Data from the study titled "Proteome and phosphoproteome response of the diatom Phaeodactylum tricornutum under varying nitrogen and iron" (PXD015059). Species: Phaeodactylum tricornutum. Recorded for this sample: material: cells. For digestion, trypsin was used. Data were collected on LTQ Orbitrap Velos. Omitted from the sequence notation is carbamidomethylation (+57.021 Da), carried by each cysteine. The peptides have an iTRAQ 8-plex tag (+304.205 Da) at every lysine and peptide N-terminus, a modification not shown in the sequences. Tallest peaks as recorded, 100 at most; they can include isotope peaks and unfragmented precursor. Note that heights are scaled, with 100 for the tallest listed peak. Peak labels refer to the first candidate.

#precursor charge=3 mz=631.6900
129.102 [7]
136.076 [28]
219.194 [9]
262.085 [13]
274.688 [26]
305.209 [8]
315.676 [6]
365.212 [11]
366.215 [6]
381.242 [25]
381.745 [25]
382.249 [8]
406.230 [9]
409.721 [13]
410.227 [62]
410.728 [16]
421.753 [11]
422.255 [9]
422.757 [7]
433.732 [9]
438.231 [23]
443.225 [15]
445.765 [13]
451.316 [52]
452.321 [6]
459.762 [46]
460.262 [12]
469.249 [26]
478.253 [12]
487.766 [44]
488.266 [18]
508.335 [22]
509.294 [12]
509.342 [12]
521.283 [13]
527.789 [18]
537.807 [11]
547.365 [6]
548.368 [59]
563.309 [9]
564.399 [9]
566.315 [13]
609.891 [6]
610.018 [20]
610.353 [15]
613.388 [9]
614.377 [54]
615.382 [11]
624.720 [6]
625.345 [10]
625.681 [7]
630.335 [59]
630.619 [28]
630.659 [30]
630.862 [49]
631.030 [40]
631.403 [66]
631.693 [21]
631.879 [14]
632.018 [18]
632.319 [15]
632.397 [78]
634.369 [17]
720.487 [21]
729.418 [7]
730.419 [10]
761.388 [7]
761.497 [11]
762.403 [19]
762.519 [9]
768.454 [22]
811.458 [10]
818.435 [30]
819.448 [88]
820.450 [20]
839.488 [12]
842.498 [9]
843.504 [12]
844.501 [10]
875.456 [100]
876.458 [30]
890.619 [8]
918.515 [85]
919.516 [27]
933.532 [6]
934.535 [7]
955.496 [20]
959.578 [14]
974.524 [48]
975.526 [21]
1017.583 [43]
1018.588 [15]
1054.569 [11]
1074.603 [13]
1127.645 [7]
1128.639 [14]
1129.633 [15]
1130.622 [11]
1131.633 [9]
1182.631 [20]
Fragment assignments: [(451.316, "y1 +K"), (548.368, "y2 +P"), (274.688, "y2 2+"), (768.454, "y4 +GY"), (839.488, "y5 +A"), (955.496, "b6"), (1054.569, "b7 +V"), (1182.631, "b9 +AG"), (136.076, "imm. Y"), (305.209, "intact tag"), (452.321, "y1 iso1")]
Match: TFETTAVAGYPK
Match confidence: 0.90
PTMs: only the fixed ones
Monoisotopic mass: 1892.0505 Da
Precursor error: -1.2 ppm
Backbone bonds with an ion: 6 of 11
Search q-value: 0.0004
From protein: NAD(P)-binding domain-containing protein (PTTT1_LOCUS2834, A0A8J9WZL5)
Location: 286-297
Neutral mass: 1892.048 Da
Likely interfering peptide: SELQGVVGGM[Oxidation]YK (3+), giving b2 521.283, y2 614.377, b3 634.369, y4 818.435, b5 819.448, y5 875.456, b6 918.515, y6 974.524, b7 1017.583, b8 1074.603, b9 1131.633